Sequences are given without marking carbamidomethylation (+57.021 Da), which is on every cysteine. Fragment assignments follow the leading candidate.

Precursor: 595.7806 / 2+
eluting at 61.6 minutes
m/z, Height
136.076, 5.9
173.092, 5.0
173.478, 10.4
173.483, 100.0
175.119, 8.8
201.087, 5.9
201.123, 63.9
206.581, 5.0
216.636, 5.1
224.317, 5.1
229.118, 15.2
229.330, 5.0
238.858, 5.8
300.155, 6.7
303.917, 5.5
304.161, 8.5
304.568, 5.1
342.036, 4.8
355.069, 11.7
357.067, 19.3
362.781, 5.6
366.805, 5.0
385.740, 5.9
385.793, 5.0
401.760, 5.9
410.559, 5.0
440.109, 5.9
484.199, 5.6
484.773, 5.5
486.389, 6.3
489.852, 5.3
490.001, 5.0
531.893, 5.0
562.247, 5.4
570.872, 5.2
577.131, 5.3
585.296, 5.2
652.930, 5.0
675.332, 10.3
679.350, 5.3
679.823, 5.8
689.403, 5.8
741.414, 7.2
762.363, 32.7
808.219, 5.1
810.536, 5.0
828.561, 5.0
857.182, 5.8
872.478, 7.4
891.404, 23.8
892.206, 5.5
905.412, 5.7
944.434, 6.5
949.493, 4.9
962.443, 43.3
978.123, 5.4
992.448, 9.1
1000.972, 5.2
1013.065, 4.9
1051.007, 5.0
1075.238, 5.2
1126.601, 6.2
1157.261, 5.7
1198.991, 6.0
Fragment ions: a2 = 201.123 | y8 = 962.443 | y6 = 762.363 | y7 = 891.404 | b2 = 229.118 | y5 = 675.332 | y1 = 175.119 | y2 = 304.161 | b3 = 300.155 | y8-H2O = 944.434 | y4 = 562.247
Candidate: DIAESIEEER (99%)
Modifications: none; Mass error: +0.3 ppm; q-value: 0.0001; From protein: C3H1-type domain-containing protein (CHLRE_01g014050v5, A0A2K3E5M6); Precursor neutral mass: 1189.547 Da; Order not shown by the fragments: D1-I2

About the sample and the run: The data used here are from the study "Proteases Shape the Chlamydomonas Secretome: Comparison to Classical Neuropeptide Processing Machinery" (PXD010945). Sample from Chlamydomonas reinhardtii. Sample details: material: soluble secretome of mating gametes; extract: SDS-PAGE gel slice, tryptic digest. Digest: trypsin. Instrument: Orbitrap Fusion (fragmentation by HCD).